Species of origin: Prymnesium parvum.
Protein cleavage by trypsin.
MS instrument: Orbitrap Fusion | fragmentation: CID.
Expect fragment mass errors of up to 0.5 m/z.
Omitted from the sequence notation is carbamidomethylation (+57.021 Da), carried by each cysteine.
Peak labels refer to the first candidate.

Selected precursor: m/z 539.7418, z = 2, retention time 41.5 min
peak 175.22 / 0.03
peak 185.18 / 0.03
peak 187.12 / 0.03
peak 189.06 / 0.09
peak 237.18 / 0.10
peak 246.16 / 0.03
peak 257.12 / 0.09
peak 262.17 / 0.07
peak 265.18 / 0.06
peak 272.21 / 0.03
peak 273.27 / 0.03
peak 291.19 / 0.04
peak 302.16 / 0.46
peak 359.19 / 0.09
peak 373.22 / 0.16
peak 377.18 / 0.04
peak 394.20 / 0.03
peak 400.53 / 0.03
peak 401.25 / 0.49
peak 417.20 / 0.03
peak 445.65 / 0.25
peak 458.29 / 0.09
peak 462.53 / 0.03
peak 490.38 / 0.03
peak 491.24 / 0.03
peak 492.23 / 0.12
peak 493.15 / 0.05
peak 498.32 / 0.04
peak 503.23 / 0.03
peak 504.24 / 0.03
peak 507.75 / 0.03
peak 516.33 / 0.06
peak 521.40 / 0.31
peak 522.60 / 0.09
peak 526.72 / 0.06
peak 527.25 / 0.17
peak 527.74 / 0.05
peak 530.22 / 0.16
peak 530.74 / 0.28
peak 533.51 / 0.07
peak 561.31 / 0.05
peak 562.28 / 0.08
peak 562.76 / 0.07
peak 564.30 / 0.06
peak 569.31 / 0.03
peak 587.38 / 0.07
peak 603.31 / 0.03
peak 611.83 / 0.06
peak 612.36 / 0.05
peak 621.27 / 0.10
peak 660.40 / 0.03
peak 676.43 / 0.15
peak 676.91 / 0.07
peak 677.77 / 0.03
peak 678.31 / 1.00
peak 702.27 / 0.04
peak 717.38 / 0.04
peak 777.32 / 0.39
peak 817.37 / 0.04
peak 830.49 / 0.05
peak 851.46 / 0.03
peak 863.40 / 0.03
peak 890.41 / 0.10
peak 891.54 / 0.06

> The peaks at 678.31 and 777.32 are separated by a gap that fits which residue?
Taking the difference yields 99.01, in agreement with valine (V), residue mass 99.07.

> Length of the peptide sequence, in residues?
Peptide length = 10 residues.

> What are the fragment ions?
175.22 y_1
262.17 y_2
377.18 y_3
492.23 y_4
621.27 y_5
678.31 y_6
777.32 y_7
890.41 y_8
445.65 y_8^2
189.06 b_2
302.16 b_3
401.25 b_4
458.29 b_5
587.38 b_6
702.27 b_7
817.37 b_8
359.19 y_3-H2O
603.31 y_5-H2O
569.31 b_6-H2O
373.22 a_4
530.74 prec-H2O^2
493.15 y_4+i
891.54 y_8+i

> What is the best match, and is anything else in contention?
1. GMLVGEDDSR (prob. 99%)

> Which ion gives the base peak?
The peak at m/z 678.31 is the ion y_6, which here means the last 6 residues (GEDDSR), charge 1+.